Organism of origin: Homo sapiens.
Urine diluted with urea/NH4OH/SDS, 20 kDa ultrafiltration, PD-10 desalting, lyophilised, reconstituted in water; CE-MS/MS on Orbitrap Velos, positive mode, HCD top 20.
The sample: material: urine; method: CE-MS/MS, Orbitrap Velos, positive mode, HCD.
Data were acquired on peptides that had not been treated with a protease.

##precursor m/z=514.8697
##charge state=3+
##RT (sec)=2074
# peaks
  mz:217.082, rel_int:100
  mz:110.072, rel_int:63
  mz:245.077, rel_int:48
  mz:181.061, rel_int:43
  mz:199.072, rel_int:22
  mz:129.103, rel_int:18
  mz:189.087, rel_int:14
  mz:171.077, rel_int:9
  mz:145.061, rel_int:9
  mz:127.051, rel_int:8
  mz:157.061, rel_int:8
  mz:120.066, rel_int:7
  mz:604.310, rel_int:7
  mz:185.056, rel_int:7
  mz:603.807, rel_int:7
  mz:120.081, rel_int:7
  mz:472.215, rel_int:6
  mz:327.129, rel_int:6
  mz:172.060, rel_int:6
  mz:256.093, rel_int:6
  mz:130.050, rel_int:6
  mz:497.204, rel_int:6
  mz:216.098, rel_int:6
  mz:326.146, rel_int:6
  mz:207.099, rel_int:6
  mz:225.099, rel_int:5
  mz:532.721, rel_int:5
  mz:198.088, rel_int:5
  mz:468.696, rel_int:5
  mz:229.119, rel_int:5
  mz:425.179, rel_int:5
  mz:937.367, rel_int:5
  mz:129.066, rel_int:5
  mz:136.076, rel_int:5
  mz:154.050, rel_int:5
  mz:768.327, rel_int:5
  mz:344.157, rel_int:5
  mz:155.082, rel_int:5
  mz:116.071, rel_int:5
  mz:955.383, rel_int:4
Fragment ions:
* 120.066 = y1
* 207.099 = y2
* 344.157 = y3
* 768.327 = y7
* 245.077 = b2
* 189.087 = y2-H2O
* 326.146 = y3-H2O
* 468.696 = y9-H2O++
* 217.082 = a2
* 127.051 = internal-GS-H2O
* 129.066 = internal-AG
* 145.061 = internal-GS
* 198.088 = internal-AGS-H2O
* 216.098 = internal-AGS
* 225.099 = internal-HS
* 425.179 = internal-HEGT
* 110.072 = immonium H
Rank 1: DEAGSEADHEGTHST
Confidence in the match: probable, 90%
Could also be: nothing close
Mods: none
Elemental formula: C59H87N19O30
Error: +0.4 ppm
Share of listed intensity explained: 60%
From protein: Fibrinogen alpha chain (FGA, P02671)
Taxon: Homo sapiens
Measured neutral mass: 1541.587 Da
Residues whose order the peaks leave open: D1-E2, A3-D8, H9-T12